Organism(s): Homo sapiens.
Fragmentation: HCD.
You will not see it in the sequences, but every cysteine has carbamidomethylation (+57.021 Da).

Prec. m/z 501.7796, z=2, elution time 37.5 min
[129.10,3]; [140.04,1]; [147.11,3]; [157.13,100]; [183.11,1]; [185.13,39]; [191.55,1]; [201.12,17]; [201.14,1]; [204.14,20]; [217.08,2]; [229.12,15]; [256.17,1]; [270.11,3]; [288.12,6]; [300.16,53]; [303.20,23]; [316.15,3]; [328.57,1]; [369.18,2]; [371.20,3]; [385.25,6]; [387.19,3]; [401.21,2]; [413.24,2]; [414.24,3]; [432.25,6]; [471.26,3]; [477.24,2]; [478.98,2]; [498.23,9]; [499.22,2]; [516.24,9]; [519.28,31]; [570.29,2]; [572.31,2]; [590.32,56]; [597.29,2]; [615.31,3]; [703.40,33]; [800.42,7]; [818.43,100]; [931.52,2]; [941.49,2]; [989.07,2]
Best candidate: ALDLASEVGK [99%]
PTMs: none
Molecular formula: C43H75N11O16
Precursor error: +5.3 ppm
Share of listed intensity explained: 92%
Bonds covered: 9 of 9
Protein: WD repeat-containing protein 54 (WDR54, Q9H977)
Species: Homo sapiens
Annotation: 129.10 [y1-H2O] | 147.11 [y1] | 157.13 [a2] | 185.13 [b2] | 201.12 [LD-CO internal] | 204.14 [y2] | 217.08 [SE internal] | 229.12 [LD internal] | 270.11 [ASE-H2O internal] | 288.12 [ASE internal] | 300.16 [b3] | 303.20 [y3] | 316.15 [SEV internal] | 385.25 [a4] | 387.19 [DLAS internal] | 401.21 [y8-NH3^2] | 413.24 [b4] | 414.24 [y4-H2O] | 432.25 [y4] | 519.28 [y5] | 572.31 [y6-H2O] | 590.32 [y6] | 703.40 [y7] | 800.42 [y8-H2O] | 818.43 [y8] | 931.52 [y9]